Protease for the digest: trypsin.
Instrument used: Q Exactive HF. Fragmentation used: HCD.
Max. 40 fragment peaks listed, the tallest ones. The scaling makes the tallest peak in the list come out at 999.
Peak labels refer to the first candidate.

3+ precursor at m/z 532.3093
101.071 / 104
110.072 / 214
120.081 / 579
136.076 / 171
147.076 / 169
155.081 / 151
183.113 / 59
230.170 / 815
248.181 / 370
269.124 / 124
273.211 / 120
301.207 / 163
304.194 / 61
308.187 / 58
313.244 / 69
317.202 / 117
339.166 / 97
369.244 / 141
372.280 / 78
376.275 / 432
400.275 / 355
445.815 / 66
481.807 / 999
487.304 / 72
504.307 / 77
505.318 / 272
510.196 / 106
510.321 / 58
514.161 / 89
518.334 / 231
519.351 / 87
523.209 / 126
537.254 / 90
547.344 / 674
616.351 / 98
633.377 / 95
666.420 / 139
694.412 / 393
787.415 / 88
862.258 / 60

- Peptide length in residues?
  Length: 10 residues.

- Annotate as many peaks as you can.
  101.071: immonium Q; 120.081: immonium F; 155.081: int. PG; 230.170: whole tag; 269.124: int. PGN; 273.211: a1; 301.207: b1; 308.187: y3-H2O^2; 372.280: a2; 376.275: y1; 400.275: b2; 487.304: y2-H2O; 505.318: y2; 519.351: a3; 547.344: b3; 616.351: y3-NH3; 633.377: y3; 666.420: a4; 694.412: b4; 787.415: y5-NH3

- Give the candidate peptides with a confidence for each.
  (tmt)-AVFFPGNQEK(tmt) [90%]

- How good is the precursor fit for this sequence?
  Calculated m/z 532.3046 implies an error of +8.8 ppm.

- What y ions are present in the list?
  y1, y2 and y3.

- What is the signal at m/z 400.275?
  m/z 400.275 is labelled b2, which refers to the first 2 residues (AV), charge 1+.